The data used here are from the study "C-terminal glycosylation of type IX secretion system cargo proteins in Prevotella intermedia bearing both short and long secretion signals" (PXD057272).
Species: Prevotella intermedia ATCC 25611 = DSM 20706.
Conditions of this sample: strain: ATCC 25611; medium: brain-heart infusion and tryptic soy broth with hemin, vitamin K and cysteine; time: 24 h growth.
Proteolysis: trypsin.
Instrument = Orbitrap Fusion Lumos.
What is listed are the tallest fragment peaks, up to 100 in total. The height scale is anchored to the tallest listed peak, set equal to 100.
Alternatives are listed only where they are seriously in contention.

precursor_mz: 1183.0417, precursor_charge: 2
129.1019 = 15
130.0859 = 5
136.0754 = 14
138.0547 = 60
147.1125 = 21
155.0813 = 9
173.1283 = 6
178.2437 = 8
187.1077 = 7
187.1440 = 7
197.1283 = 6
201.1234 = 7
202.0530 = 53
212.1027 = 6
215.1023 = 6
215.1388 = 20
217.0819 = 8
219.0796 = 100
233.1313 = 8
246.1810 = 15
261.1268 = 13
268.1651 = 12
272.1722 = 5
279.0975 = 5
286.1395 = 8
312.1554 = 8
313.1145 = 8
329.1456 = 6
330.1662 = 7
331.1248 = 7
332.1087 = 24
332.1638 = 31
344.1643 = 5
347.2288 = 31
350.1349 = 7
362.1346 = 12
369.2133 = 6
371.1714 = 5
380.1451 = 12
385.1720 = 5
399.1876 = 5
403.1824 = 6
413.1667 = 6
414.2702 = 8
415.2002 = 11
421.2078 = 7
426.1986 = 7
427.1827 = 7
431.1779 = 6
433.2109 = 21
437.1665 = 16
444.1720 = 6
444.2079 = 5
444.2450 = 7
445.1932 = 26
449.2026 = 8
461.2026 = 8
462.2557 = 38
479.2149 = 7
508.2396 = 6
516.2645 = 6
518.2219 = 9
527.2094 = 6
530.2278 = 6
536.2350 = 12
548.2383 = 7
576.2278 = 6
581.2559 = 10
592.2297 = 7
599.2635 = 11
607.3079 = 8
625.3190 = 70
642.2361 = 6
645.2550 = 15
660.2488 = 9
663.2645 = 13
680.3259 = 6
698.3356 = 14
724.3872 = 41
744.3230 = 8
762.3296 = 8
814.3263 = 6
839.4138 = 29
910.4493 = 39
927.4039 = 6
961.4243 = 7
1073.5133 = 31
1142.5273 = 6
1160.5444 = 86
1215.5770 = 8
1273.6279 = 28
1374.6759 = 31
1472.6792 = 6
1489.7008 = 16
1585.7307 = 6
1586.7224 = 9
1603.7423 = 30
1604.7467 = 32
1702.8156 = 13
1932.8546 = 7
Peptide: AM(ox)LTDDVNDTISYADVYDTVK
Estimated confidence: 99%
Molecular formula: C101H157N23O40S; Theoretical neutral mass: 2364.0679 Da; Precursor error: +0.4 ppm; Matched intensity: 80%; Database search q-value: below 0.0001; Protein match: 7,8-dihydroneopterin aldolase (folB, A0A2M8TMM0); Taxon: Prevotella intermedia; Order not fixed by the main ion series: A1-M2
Fragment assignments:
147.1125,y1 +K
246.1810,y2 +V
347.2288,y3 +T
462.2557,y4 +D
625.3190,y5 +Y
724.3872,y6 +V
839.4138,y7 +D
910.4493,y8 +A
1073.5133,y9 +Y
1160.5444,y10 +S
1273.6279,y11 +I
1374.6759,y12 +T
1489.7008,y13 +D
1603.7423,y14 +N
1702.8156,y15 +V
1932.8546,y17 +DD
219.0796,b2 +AM(ox)
332.1638,b3 +L
433.2109,b4 +T
548.2383,b5 +D
663.2645,b6 +D
762.3296,b7 +V
129.1019,y1-H2O
130.0859,y1-NH3
444.2450,y4-H2O
607.3079,y5-H2O
1142.5273,y10-H2O
1472.6792,y13-NH3
1585.7307,y14-H2O
1586.7224,y14-NH3
155.0813,b2-CH4SO
268.1651,b3-CH4SO
369.2133,b4-CH4SO
415.2002,b4-H2O
530.2278,b5-H2O
599.2635,b6-CH4SO
645.2550,b6-H2O
698.3356,b7-CH4SO
744.3230,b7-H2O
927.4039,b9-CH4SO
173.1283,internal IS-CO
187.1077,internal DV-CO
187.1440,internal LT-CO
197.1283,internal LT-H2O
201.1234,internal IS
215.1023,internal DV
215.1388,internal LT
217.0819,internal TD
233.1313,internal M(ox)L-CO
261.1268,internal M(ox)L
279.0975,internal YD
286.1395,internal ADV
312.1554,internal LTD-H2O
313.1145,internal NDT-H2O
329.1456,internal DVN
330.1662,internal LTD
331.1248,internal NDT
332.1087,internal TDD
350.1349,internal YAD
362.1346,internal YDT-H2O
380.1451,internal YDT
431.1779,internal TDDV
437.1665,internal SYAD
444.1720,internal DDVN
444.2079,internal NDTI
445.1932,internal LTDD
449.2026,internal YADV
479.2149,internal VYDT
136.0754,imm. Y
1604.7467,y14 isotope